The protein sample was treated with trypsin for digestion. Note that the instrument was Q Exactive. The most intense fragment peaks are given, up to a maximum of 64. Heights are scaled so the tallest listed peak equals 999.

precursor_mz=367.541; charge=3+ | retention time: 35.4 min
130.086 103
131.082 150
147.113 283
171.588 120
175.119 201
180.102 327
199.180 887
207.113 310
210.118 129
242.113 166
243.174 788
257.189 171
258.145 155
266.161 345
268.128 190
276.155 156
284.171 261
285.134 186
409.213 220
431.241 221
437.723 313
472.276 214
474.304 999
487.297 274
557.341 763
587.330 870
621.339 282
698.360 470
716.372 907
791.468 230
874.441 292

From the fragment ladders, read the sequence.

Precursor record: m/z 367.541 | charge 3+ | neutral mass 1099.601 Da.

y series | from C-terminus | start H2O + H+ (19.018):
y1 147.113: +128.095 = K
y2 284.171: +137.058 = H
y3 431.241: +147.070 = F
y 587.330: +156.089 = a gap that may be R, or G + V (this step gives no order)
y 716.372: +129.042 = E
y 874.441: +158.069 = a gap that may be A + S, or G + T (this step gives no order)
From the last y ion up to MH+: 226.17 = maybe L/I + L/I

Result: [226.17 Da][158.069 Da]E[156.089 Da]FHK, incomplete where a mass is shown.

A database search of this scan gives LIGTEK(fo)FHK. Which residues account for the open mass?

226.17 Da is LI, whose residues add up to 226.168.
158.069 Da is GT, whose residues add up to 158.069.
156.089 Da is K(fo), whose residues add up to 156.090.
Calculated mass 1099.603 Da; observed 1099.601 Da.

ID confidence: fairly high, 90%
Fragment annotation:
130.086 → y1-NH3
147.113 → y1
199.180 → a2
266.161 → y2-H2O
284.171 → y2
285.134 → int(FH)
409.213 → y6^2+
431.241 → y3
437.723 → y7^2+
587.330 → y4
698.360 → y5-H2O
716.372 → y5
874.441 → y7